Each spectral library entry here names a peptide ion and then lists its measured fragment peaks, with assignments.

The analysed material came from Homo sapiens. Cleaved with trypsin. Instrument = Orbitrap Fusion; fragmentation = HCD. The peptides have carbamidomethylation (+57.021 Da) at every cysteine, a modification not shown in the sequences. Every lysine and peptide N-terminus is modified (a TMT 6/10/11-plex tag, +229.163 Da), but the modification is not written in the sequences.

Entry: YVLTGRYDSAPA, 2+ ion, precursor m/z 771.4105
-----
112.087 / 3 [imm. R-NH3]
113.071 / 2
115.086 / 4
116.071 / 2
136.076 / 34 [imm. Y]
141.102 / 3
154.188 / 2
169.097 / 3 [y2-H2O]
172.108 / 4
173.149 / 5
175.119 / 3
176.159 / 4
186.153 / 8
187.108 / 100 [y2]
188.160 / 9
197.103 / 7
215.139 / 3 [int(LT)]
229.167 / 4
230.170 / 96 [whole tag]
251.103 / 2 [int(YD-CO)]
258.144 / 6 [y3]
279.097 / 6 [int(YD)]
298.151 / 14
338.183 / 3
348.119 / 4 [int(YDS-H2O)]
365.238 / 29 [a1]
366.129 / 4 [int(YDS)]
393.233 / 48 [b1]
411.235 / 4
418.171 / 4
446.284 / 2
460.282 / 9 [b6^2]
464.307 / 11 [a2]
469.287 / 3
492.302 / 32 [b2]
527.815 / 3
550.327 / 3
551.319 / 4
563.333 / 13
570.303 / 2
576.241 / 3
577.391 / 3 [a3]
598.826 / 3
599.327 / 55 [b8^2]
605.386 / 28 [b3]
628.845 / 11
633.837 / 3 [b9-H2O^2]
642.350 / 3
642.843 / 8 [b9^2]
662.405 / 2
664.364 / 15
678.360 / 8 [b10^2]
687.867 / 2
706.352 / 3
706.433 / 15 [b4]
735.892 / 14
749.398 / 4
762.405 / 2 [p-H2O^2]
763.454 / 8 [b5]
780.482 / 7
805.419 / 7
836.388 / 6 [y8]
874.533 / 4
877.533 / 4
897.497 / 3
902.529 / 23 [b6-NH3]
937.436 / 12 [y9]
968.481 / 2
970.544 / 3
979.482 / 2
1040.518 / 7
1042.530 / 7
1043.527 / 12
1050.521 / 23 [y10]
1065.594 / 3 [b7-NH3]
1078.551 / 4
1149.589 / 27 [y11]
1170.592 / 3
1173.605 / 4
1180.619 / 10 [b8-NH3]
1197.643 / 4 [b8]
1198.581 / 2
1201.596 / 3
1249.636 / 3
1267.652 / 9 [b9-NH3]
1284.676 / 5 [b9]
1310.692 / 3
1312.652 / 18
1315.661 / 4
1316.659 / 5
1327.719 / 11 [a10]
1338.686 / 3 [b10-NH3]
1343.670 / 3
1355.715 / 3 [b10]
1366.668 / 3
1367.667 / 4
1369.677 / 5
1383.689 / 11
1384.687 / 55
1387.697 / 64
-----
Confidence in the match: near certain

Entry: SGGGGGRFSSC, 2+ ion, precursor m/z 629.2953
-----
110.071 / 6
112.087 / 8 [imm. R-NH3]
115.086 / 9
120.081 / 49 [imm. F]
133.043 / 13 [imm. C(cam)]
158.092 / 5
162.022 / 3
172.108 / 3
173.149 / 8
175.119 / 18
175.156 / 5
179.048 / 48 [y1]
186.153 / 11
188.159 / 13
197.103 / 11
217.097 / 3
230.170 / 100 [whole tag]
235.107 / 4
248.070 / 4 [y2-H2O]
248.180 / 4
254.124 / 7
266.080 / 29 [y2]
273.212 / 5
287.191 / 3
289.207 / 12 [a1]
301.207 / 12
311.146 / 6
317.091 / 4
317.202 / 20 [b1]
335.102 / 5 [y3-H2O]
346.229 / 3 [a2]
349.692 / 3
353.112 / 6 [y3]
355.135 / 3
362.190 / 3
365.711 / 10
374.223 / 4 [b2]
379.709 / 31 [b7^2]
390.255 / 5
414.291 / 7
418.249 / 14
425.189 / 3
430.732 / 3
431.244 / 5 [b3]
457.261 / 4
473.291 / 5
482.761 / 9
483.277 / 3
488.266 / 13 [b4]
500.179 / 4 [y4]
501.286 / 29
505.763 / 7
512.265 / 4
517.293 / 6 [a5]
518.312 / 11
526.277 / 16
531.268 / 3 [b10-H2O^2]
540.275 / 9 [b10^2]
542.349 / 4
545.288 / 20 [b5]
549.280 / 52
572.256 / 3
574.312 / 4 [a6]
583.791 / 11
585.355 / 3
601.350 / 19
602.308 / 11 [b6]
614.290 / 5
619.335 / 13
620.289 / 12 [p-H2O^2]
639.255 / 4 [y5-NH3]
713.388 / 14
716.389 / 6
741.383 / 44 [b7-NH3]
743.424 / 5
827.345 / 6 [y8]
860.458 / 13
868.390 / 5
871.479 / 3
884.367 / 5 [y9]
888.452 / 17 [b8-NH3]
891.174 / 3
940.425 / 13
941.387 / 19 [y10]
942.434 / 7
943.435 / 7
947.488 / 4
956.452 / 6
957.468 / 4
975.483 / 6 [b9-NH3]
1028.419 / 25
1082.447 / 7
1083.437 / 11
1099.453 / 13
1099.532 / 6
1100.456 / 62
1100.532 / 6
1101.458 / 72
1101.535 / 13
1816.554 / 3
-----
Confidence in the match: near certain

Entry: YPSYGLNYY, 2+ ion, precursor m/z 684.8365
-----
110.071 / 19
120.081 / 10
120.348 / 4
136.076 / 100 [imm. Y]
142.125 / 4
143.118 / 11
146.060 / 4
151.236 / 4
165.055 / 7
175.119 / 8
175.170 / 4
182.081 / 4 [y1]
185.774 / 4
225.713 / 4
230.170 / 34 [whole tag]
238.609 / 4
242.105 / 5
245.678 / 4
250.119 / 13
318.323 / 4
324.721 / 4
334.157 / 4
353.353 / 4
365.238 / 16 [a1]
375.211 / 7
393.094 / 6
393.233 / 33 [b1]
394.116 / 4
394.412 / 4
422.798 / 5
490.286 / 7 [b2]
492.266 / 4
507.256 / 5
556.865 / 5
559.309 / 9 [b3-H2O]
564.961 / 4
572.061 / 4
576.087 / 4
577.318 / 22 [b3]
588.921 / 4
593.328 / 5
600.027 / 5
635.798 / 6
649.357 / 4
667.978 / 6
673.300 / 7
690.632 / 4
703.926 / 4
712.388 / 11 [a4]
713.651 / 4
740.383 / 10 [b4]
766.354 / 5
771.246 / 4
789.841 / 4
797.402 / 43 [b5]
804.371 / 4
815.540 / 4
817.192 / 5
829.741 / 4
838.846 / 4
862.875 / 5
870.902 / 4
882.490 / 9 [a6]
902.253 / 4
910.487 / 7 [b6]
912.088 / 4
943.526 / 4
945.464 / 4
996.068 / 5
1024.534 / 7 [b7]
1049.445 / 4
1080.823 / 7
1081.636 / 4
1092.189 / 5
1106.095 / 4
1112.708 / 4
1116.527 / 4
1153.754 / 4
1182.433 / 7
1207.995 / 6
1250.208 / 5
1256.784 / 4
1260.978 / 5
1300.380 / 7
1305.667 / 7
1435.575 / 6
1480.303 / 6
1542.088 / 6
1617.193 / 5
1657.787 / 5
1675.392 / 7
1744.705 / 6
1811.250 / 4
1821.594 / 5
1824.654 / 4
1840.136 / 4
1851.094 / 5
1912.389 / 6
1927.214 / 7
1929.947 / 5
-----
Confidence in the match: near certain